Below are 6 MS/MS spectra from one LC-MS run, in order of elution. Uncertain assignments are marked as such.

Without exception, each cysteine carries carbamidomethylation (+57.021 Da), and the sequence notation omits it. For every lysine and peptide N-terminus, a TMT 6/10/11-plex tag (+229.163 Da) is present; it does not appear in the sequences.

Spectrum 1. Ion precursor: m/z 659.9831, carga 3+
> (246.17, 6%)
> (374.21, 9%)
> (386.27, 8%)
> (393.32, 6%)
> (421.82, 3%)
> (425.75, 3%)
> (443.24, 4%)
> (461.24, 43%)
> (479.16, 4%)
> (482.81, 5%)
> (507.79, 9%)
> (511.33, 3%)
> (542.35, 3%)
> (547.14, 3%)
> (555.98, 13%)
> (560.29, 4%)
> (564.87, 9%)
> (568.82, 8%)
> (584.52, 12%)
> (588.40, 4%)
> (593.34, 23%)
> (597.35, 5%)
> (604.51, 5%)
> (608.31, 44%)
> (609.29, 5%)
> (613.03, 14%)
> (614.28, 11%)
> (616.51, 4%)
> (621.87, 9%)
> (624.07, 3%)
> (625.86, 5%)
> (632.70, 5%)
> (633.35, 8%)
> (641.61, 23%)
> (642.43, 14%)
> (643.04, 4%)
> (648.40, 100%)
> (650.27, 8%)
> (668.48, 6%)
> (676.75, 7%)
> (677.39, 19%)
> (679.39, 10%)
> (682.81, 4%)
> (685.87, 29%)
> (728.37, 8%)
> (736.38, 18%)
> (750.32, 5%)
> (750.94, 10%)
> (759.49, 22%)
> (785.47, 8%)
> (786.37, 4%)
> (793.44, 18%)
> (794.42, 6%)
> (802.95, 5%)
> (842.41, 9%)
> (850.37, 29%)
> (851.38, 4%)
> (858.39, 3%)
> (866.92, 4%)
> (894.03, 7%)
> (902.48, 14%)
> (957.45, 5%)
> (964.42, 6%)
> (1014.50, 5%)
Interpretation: GVGGNNGGN[Deamidated]GNGGGAFSQAR, 98%
Share of listed intensity explained: 63%
Residues whose order the peaks leave open: G1-V2, G3-N5
Fragment assignments:
> (246.17, 6%) <y_2>
> (374.21, 9%) <y_3>
> (386.27, 8%) <b_2>
> (393.32, 6%) <?>
> (421.82, 3%) <?>
> (425.75, 3%) <y_9 2+>
> (443.24, 4%) <?>
> (461.24, 43%) <y_4>
> (479.16, 4%) <?>
> (482.81, 5%) <y_10 2+>
> (507.79, 9%) <b_10 2+>
> (511.33, 3%) <y_11 2+>
> (542.35, 3%) <?>
> (547.14, 3%) <?>
> (555.98, 13%) <b_11-H2O 2+>
> (560.29, 4%) <?>
> (564.87, 9%) <b_11 2+>
> (568.82, 8%) <y_12 2+>
> (584.52, 12%) <b_12-H2O 2+>
> (588.40, 4%) <?>
> (593.34, 23%) <b_12 2+>
> (597.35, 5%) <?>
> (604.51, 5%) <?>
> (608.31, 44%) <y_5>
> (609.29, 5%) <y_5 isotope>
> (613.03, 14%) <b_13-H2O 2+>
> (614.28, 11%) <b_5>
> (616.51, 4%) <?>
> (621.87, 9%) <b_13 2+>
> (624.07, 3%) <?>
> (625.86, 5%) <y_14 2+>
> (632.70, 5%) <?>
> (633.35, 8%) <?>
> (641.61, 23%) <?>
> (642.43, 14%) <?>
> (643.04, 4%) <?>
> (648.40, 100%) <?>
> (650.27, 8%) <b_14 2+>
> (668.48, 6%) <?>
> (676.75, 7%) <?>
> (677.39, 19%) <?>
> (679.39, 10%) <y_6>
> (682.81, 4%) <y_15 2+>
> (685.87, 29%) <b_15 2+>
> (728.37, 8%) <b_6>
> (736.38, 18%) <y_7>
> (750.32, 5%) <?>
> (750.94, 10%) <?>
> (759.49, 22%) <b_16 2+ or y_17-H2O 2+>
> (785.47, 8%) <b_7>
> (786.37, 4%) <b_7 isotope>
> (793.44, 18%) <y_8>
> (794.42, 6%) <y_8 isotope>
> (802.95, 5%) <b_17 2+>
> (842.41, 9%) <b_8>
> (850.37, 29%) <y_9>
> (851.38, 4%) <y_9 isotope>
> (858.39, 3%) <?>
> (866.92, 4%) <b_18 2+>
> (894.03, 7%) <?>
> (902.48, 14%) <b_19 2+>
> (957.45, 5%) <b_9>
> (964.42, 6%) <y_10>
> (1014.50, 5%) <b_10>

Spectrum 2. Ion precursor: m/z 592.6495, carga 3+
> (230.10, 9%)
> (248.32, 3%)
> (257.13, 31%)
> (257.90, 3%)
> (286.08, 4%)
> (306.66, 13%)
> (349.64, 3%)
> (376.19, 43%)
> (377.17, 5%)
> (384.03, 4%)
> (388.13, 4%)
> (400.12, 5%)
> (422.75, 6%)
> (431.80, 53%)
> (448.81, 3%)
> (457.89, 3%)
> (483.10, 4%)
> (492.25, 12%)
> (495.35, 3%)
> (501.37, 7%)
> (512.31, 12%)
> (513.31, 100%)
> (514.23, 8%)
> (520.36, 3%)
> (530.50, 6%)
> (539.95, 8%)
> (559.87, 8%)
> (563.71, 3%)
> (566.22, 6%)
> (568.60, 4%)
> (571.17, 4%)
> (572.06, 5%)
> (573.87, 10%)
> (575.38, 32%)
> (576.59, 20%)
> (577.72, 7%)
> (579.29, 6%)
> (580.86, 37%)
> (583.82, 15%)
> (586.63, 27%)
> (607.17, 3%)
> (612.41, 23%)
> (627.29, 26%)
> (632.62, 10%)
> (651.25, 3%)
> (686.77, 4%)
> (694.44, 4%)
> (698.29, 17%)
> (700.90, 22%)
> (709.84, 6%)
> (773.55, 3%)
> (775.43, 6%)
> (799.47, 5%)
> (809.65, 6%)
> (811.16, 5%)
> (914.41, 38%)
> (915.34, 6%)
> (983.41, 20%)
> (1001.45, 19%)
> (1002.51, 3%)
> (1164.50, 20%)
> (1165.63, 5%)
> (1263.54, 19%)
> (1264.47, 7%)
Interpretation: GPQN[Deamidated]ATDSYVHK, 99%
Share of listed intensity explained: 75%
Residues whose order the peaks leave open: G1-Q3
Fragment assignments:
> (230.10, 9%) <?>
> (248.32, 3%) <?>
> (257.13, 31%) <y_2 2+>
> (257.90, 3%) <?>
> (286.08, 4%) <?>
> (306.66, 13%) <y_3 2+>
> (349.64, 3%) <?>
> (376.19, 43%) <y_1>
> (377.17, 5%) <y_1 isotope>
> (384.03, 4%) <?>
> (388.13, 4%) <?>
> (400.12, 5%) <b_6 2+>
> (422.75, 6%) <?>
> (431.80, 53%) <y_5 2+>
> (448.81, 3%) <b_7-H2O 2+>
> (457.89, 3%) <b_7 2+>
> (483.10, 4%) <?>
> (492.25, 12%) <b_8-H2O 2+>
> (495.35, 3%) <?>
> (501.37, 7%) <b_8 2+>
> (512.31, 12%) <b_3>
> (513.31, 100%) <y_2>
> (514.23, 8%) <y_2 isotope>
> (520.36, 3%) <?>
> (530.50, 6%) <?>
> (539.95, 8%) <y_7 2+>
> (559.87, 8%) <?>
> (563.71, 3%) <?>
> (566.22, 6%) <?>
> (568.60, 4%) <?>
> (571.17, 4%) <?>
> (572.06, 5%) <?>
> (573.87, 10%) <b_9-H2O 2+>
> (575.38, 32%) <y_8 2+>
> (576.59, 20%) <?>
> (577.72, 7%) <?>
> (579.29, 6%) <?>
> (580.86, 37%) <?>
> (583.82, 15%) <?>
> (586.63, 27%) <precursor-H2O 3+>
> (607.17, 3%) <?>
> (612.41, 23%) <y_3>
> (627.29, 26%) <b_4>
> (632.62, 10%) <b_10 2+ or y_9 2+>
> (651.25, 3%) <?>
> (686.77, 4%) <?>
> (694.44, 4%) <?>
> (698.29, 17%) <b_5>
> (700.90, 22%) <b_11 2+>
> (709.84, 6%) <?>
> (773.55, 3%) <?>
> (775.43, 6%) <y_4>
> (799.47, 5%) <b_6>
> (809.65, 6%) <?>
> (811.16, 5%) <?>
> (914.41, 38%) <b_7>
> (915.34, 6%) <b_7 isotope>
> (983.41, 20%) <b_8-H2O>
> (1001.45, 19%) <b_8>
> (1002.51, 3%) <b_8 isotope>
> (1164.50, 20%) <b_9>
> (1165.63, 5%) <b_9 isotope>
> (1263.54, 19%) <b_10>
> (1264.47, 7%) <?>

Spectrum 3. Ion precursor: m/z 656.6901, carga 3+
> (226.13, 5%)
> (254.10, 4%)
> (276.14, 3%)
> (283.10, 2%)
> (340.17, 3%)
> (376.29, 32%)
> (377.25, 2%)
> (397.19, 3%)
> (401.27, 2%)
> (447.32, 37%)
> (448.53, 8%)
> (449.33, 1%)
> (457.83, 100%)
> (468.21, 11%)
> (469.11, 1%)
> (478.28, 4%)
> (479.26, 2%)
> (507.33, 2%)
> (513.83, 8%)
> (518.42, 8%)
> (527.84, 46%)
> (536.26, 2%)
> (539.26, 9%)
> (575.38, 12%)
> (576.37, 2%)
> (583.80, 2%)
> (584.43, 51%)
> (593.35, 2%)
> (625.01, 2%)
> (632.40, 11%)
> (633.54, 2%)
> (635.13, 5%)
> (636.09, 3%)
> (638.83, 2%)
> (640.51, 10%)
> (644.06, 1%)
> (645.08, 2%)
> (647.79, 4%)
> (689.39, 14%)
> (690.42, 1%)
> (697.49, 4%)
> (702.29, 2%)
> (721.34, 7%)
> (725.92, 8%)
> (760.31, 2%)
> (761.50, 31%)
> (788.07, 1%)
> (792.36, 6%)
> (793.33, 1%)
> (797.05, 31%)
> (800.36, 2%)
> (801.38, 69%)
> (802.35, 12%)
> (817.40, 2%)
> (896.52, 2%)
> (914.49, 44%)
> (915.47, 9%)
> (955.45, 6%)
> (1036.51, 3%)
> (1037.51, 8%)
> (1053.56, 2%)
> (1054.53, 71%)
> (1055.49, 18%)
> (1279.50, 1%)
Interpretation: EN[Deamidated]GGGGVPGVPGAGGGAAK, 90%
Share of listed intensity explained: 85%
Residues whose order the peaks leave open: E1-G6, P8-G9, P11-G12
Fragment assignments:
> (226.13, 5%) <?>
> (254.10, 4%) <?>
> (276.14, 3%) <?>
> (283.10, 2%) <?>
> (340.17, 3%) <?>
> (376.29, 32%) <y_1>
> (377.25, 2%) <y_1 isotope>
> (397.19, 3%) <?>
> (401.27, 2%) <?>
> (447.32, 37%) <y_2>
> (448.53, 8%) <?>
> (449.33, 1%) <?>
> (457.83, 100%) <y_9 2+>
> (468.21, 11%) <?>
> (469.11, 1%) <?>
> (478.28, 4%) <b_9 2+>
> (479.26, 2%) <?>
> (507.33, 2%) <?>
> (513.83, 8%) <?>
> (518.42, 8%) <y_3>
> (527.84, 46%) <b_10 2+>
> (536.26, 2%) <?>
> (539.26, 9%) <?>
> (575.38, 12%) <y_4>
> (576.37, 2%) <?>
> (583.80, 2%) <?>
> (584.43, 51%) <y_12 2+>
> (593.35, 2%) <?>
> (625.01, 2%) <y_13-H2O 2+>
> (632.40, 11%) <y_5>
> (633.54, 2%) <y_5 isotope>
> (635.13, 5%) <?>
> (636.09, 3%) <?>
> (638.83, 2%) <?>
> (640.51, 10%) <b_13 2+>
> (644.06, 1%) <?>
> (645.08, 2%) <?>
> (647.79, 4%) <?>
> (689.39, 14%) <y_6>
> (690.42, 1%) <y_6 isotope>
> (697.49, 4%) <b_15 2+>
> (702.29, 2%) <b_6>
> (721.34, 7%) <?>
> (725.92, 8%) <b_16 2+>
> (760.31, 2%) <y_7>
> (761.50, 31%) <b_17 2+>
> (788.07, 1%) <?>
> (792.36, 6%) <?>
> (793.33, 1%) <?>
> (797.05, 31%) <b_18 2+>
> (800.36, 2%) <?>
> (801.38, 69%) <b_7>
> (802.35, 12%) <b_7 isotope>
> (817.40, 2%) <?>
> (896.52, 2%) <?>
> (914.49, 44%) <y_9>
> (915.47, 9%) <y_9 isotope>
> (955.45, 6%) <b_9>
> (1036.51, 3%) <b_10-H2O>
> (1037.51, 8%) <b_10-NH3>
> (1053.56, 2%) <?>
> (1054.53, 71%) <b_10>
> (1055.49, 18%) <b_10 isotope>
> (1279.50, 1%) <?>

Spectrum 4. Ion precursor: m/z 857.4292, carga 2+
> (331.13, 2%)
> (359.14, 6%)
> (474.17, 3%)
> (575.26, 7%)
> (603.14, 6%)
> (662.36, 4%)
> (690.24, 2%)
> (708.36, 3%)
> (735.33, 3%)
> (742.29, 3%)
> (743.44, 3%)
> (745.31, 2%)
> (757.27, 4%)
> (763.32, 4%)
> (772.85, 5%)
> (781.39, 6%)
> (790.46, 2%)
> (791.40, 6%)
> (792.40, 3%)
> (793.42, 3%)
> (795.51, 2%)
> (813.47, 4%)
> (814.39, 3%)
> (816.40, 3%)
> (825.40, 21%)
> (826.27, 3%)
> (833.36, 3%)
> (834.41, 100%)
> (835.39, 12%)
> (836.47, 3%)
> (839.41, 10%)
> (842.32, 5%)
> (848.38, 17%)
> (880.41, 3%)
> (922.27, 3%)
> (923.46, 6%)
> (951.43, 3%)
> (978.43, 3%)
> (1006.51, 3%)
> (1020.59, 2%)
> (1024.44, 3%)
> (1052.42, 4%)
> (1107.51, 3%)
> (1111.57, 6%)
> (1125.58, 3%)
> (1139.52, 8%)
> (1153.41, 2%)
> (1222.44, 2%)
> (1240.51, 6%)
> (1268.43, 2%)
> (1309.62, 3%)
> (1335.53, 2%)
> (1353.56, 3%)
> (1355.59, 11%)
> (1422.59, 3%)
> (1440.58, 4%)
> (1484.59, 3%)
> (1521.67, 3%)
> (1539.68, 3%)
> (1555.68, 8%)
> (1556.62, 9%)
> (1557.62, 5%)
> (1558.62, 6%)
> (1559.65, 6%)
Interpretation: ESESTAGS[Formyl]FSLSVR, 50%; or ESESTAGSFS[Formyl]LSVR, 30%
Fragment assignments (top candidate):
> (331.13, 2%) <a_1>
> (359.14, 6%) <b_1>
> (474.17, 3%) <y_4>
> (575.26, 7%) <b_3>
> (603.14, 6%) <?>
> (662.36, 4%) <b_4>
> (690.24, 2%) <?>
> (708.36, 3%) <y_6>
> (735.33, 3%) <a_5>
> (742.29, 3%) <?>
> (743.44, 3%) <?>
> (745.31, 2%) <b_5-H2O>
> (757.27, 4%) <?>
> (763.32, 4%) <b_5>
> (772.85, 5%) <?>
> (781.39, 6%) <?>
> (790.46, 2%) <?>
> (791.40, 6%) <?>
> (792.40, 3%) <?>
> (793.42, 3%) <?>
> (795.51, 2%) <?>
> (813.47, 4%) <?>
> (814.39, 3%) <?>
> (816.40, 3%) <b_6-H2O>
> (825.40, 21%) <?>
> (826.27, 3%) <?>
> (833.36, 3%) <?>
> (834.41, 100%) <b_6>
> (835.39, 12%) <b_6 isotope>
> (836.47, 3%) <?>
> (839.41, 10%) <?>
> (842.32, 5%) <?>
> (848.38, 17%) <precursor-H2O 2+>
> (880.41, 3%) <y_8>
> (922.27, 3%) <?>
> (923.46, 6%) <?>
> (951.43, 3%) <y_9>
> (978.43, 3%) <a_8>
> (1006.51, 3%) <b_8>
> (1020.59, 2%) <?>
> (1024.44, 3%) <?>
> (1052.42, 4%) <y_10>
> (1107.51, 3%) <?>
> (1111.57, 6%) <?>
> (1125.58, 3%) <?>
> (1139.52, 8%) <y_11>
> (1153.41, 2%) <b_9>
> (1222.44, 2%) <b_10-H2O>
> (1240.51, 6%) <b_10>
> (1268.43, 2%) <?>
> (1309.62, 3%) <?>
> (1335.53, 2%) <b_11-H2O>
> (1353.56, 3%) <b_11>
> (1355.59, 11%) <y_13>
> (1422.59, 3%) <b_12-H2O>
> (1440.58, 4%) <b_12>
> (1484.59, 3%) <?>
> (1521.67, 3%) <b_13-H2O>
> (1539.68, 3%) <b_13>
> (1555.68, 8%) <?>
> (1556.62, 9%) <?>
> (1557.62, 5%) <?>
> (1558.62, 6%) <?>
> (1559.65, 6%) <?>

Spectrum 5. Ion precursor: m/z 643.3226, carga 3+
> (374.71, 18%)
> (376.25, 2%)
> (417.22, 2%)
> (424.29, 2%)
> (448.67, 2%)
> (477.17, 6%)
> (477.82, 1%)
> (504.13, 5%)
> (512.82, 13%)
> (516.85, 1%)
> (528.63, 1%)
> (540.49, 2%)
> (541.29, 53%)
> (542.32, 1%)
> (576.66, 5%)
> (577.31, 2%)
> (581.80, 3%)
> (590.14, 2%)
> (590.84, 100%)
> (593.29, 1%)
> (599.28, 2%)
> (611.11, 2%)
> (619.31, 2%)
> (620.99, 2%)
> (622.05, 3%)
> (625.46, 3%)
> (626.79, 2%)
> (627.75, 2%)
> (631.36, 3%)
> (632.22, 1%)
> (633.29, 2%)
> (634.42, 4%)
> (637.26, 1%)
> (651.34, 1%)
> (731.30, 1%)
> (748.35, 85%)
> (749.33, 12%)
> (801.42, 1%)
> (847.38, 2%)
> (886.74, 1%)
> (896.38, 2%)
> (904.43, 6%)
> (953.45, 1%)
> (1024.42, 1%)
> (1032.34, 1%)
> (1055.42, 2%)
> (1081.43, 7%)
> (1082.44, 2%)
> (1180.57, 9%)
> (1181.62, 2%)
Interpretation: AYETMAGAGVPFSANGR, 99%
Share of listed intensity explained: 84%
Residues whose order the peaks leave open: A1-G7, P11-F12, S13-R17
Fragment assignments:
> (374.71, 18%) <y_7 2+>
> (376.25, 2%) <?>
> (417.22, 2%) <?>
> (424.29, 2%) <?>
> (448.67, 2%) <?>
> (477.17, 6%) <b_7 2+>
> (477.82, 1%) <?>
> (504.13, 5%) <y_5>
> (512.82, 13%) <b_8 2+>
> (516.85, 1%) <?>
> (528.63, 1%) <?>
> (540.49, 2%) <?>
> (541.29, 53%) <b_9 2+>
> (542.32, 1%) <?>
> (576.66, 5%) <?>
> (577.31, 2%) <?>
> (581.80, 3%) <b_10-H2O 2+>
> (590.14, 2%) <?>
> (590.84, 100%) <b_10 2+>
> (593.29, 1%) <?>
> (599.28, 2%) <?>
> (611.11, 2%) <?>
> (619.31, 2%) <?>
> (620.99, 2%) <?>
> (622.05, 3%) <?>
> (625.46, 3%) <?>
> (626.79, 2%) <?>
> (627.75, 2%) <?>
> (631.36, 3%) <?>
> (632.22, 1%) <?>
> (633.29, 2%) <?>
> (634.42, 4%) <?>
> (637.26, 1%) <?>
> (651.34, 1%) <?>
> (731.30, 1%) <?>
> (748.35, 85%) <y_7>
> (749.33, 12%) <y_7 isotope>
> (801.42, 1%) <?>
> (847.38, 2%) <y_8>
> (886.74, 1%) <?>
> (896.38, 2%) <?>
> (904.43, 6%) <y_9>
> (953.45, 1%) <?>
> (1024.42, 1%) <?>
> (1032.34, 1%) <?>
> (1055.42, 2%) <?>
> (1081.43, 7%) <b_9>
> (1082.44, 2%) <b_9 isotope>
> (1180.57, 9%) <b_10>
> (1181.62, 2%) <b_10 isotope>

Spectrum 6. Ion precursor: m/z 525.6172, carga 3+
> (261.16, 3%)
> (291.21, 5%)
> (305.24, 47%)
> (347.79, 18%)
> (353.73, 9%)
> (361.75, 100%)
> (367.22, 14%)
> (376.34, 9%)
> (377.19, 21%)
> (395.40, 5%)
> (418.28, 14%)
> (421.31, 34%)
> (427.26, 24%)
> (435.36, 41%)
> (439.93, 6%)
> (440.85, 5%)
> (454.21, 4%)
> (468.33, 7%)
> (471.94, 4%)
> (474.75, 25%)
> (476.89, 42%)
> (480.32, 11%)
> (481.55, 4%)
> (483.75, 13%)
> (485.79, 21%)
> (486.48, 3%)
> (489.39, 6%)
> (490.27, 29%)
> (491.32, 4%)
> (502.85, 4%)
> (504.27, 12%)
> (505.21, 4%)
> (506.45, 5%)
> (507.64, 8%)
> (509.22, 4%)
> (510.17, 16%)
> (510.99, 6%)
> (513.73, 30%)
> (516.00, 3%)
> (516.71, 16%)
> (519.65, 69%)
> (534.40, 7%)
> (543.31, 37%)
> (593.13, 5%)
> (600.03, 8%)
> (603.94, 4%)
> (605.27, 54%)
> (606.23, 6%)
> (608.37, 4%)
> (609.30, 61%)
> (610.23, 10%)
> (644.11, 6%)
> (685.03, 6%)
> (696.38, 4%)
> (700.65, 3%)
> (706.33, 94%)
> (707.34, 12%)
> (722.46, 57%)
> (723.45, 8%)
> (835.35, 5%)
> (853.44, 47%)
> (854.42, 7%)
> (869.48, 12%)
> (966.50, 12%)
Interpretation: HIEIFTDLS[Formyl]SR, 45%; or HIEIFTDLSS[Formyl]R, 45%
Fragment assignments (top candidate):
> (261.16, 3%) <?>
> (291.21, 5%) <?>
> (305.24, 47%) <b_3 2+>
> (347.79, 18%) <?>
> (353.73, 9%) <y_6 2+>
> (361.75, 100%) <b_4 2+>
> (367.22, 14%) <b_1>
> (376.34, 9%) <?>
> (377.19, 21%) <y_3>
> (395.40, 5%) <?>
> (418.28, 14%) <y_7-H2O 2+>
> (421.31, 34%) <?>
> (427.26, 24%) <y_7 2+>
> (435.36, 41%) <b_5 2+>
> (439.93, 6%) <?>
> (440.85, 5%) <?>
> (454.21, 4%) <?>
> (468.33, 7%) <?>
> (471.94, 4%) <?>
> (474.75, 25%) <y_8-H2O 2+>
> (476.89, 42%) <b_6-H2O 2+>
> (480.32, 11%) <b_2>
> (481.55, 4%) <?>
> (483.75, 13%) <y_8 2+>
> (485.79, 21%) <b_6 2+>
> (486.48, 3%) <?>
> (489.39, 6%) <?>
> (490.27, 29%) <y_4>
> (491.32, 4%) <y_4 isotope>
> (502.85, 4%) <?>
> (504.27, 12%) <?>
> (505.21, 4%) <?>
> (506.45, 5%) <?>
> (507.64, 8%) <?>
> (509.22, 4%) <?>
> (510.17, 16%) <?>
> (510.99, 6%) <?>
> (513.73, 30%) <?>
> (516.00, 3%) <?>
> (516.71, 16%) <?>
> (519.65, 69%) <precursor-H2O 3+>
> (534.40, 7%) <?>
> (543.31, 37%) <b_7 2+>
> (593.13, 5%) <?>
> (600.03, 8%) <b_8 2+>
> (603.94, 4%) <?>
> (605.27, 54%) <y_5>
> (606.23, 6%) <y_5 isotope>
> (608.37, 4%) <?>
> (609.30, 61%) <b_3>
> (610.23, 10%) <b_3 isotope>
> (644.11, 6%) <?>
> (685.03, 6%) <?>
> (696.38, 4%) <?>
> (700.65, 3%) <?>
> (706.33, 94%) <y_6>
> (707.34, 12%) <y_6 isotope>
> (722.46, 57%) <b_4>
> (723.45, 8%) <b_4 isotope>
> (835.35, 5%) <y_7-H2O>
> (853.44, 47%) <y_7>
> (854.42, 7%) <y_7 isotope>
> (869.48, 12%) <b_5>
> (966.50, 12%) <y_8>

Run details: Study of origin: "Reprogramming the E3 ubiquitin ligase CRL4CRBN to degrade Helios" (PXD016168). Sample origin: Homo sapiens. Urea lysis, reduction/alkylation, methanol/chloroform precipitation, LysC/trypsin digestion, TMT 11-plex labelling, high-pH reversed-phase fractionation into 24 pooled fractions; nanoLC 190 min gradient on Orbitrap Fusion Lumos. Recorded for this sample: run type: fraction series; strain: Jurkat; material: cells; health: T-cell acute lymphoblastic leukemia cell line; time: 4 hours; tmt channels: vehicle (DMSO) x3, ALV1 1 µM, ALV2 1 µM; fraction: 5. The digesting enzyme was trypsin. The instrument was Orbitrap Fusion Lumos, and the fragmentation method was CID. Fragments were measured at unit resolution, so match them within 0.5 m/z.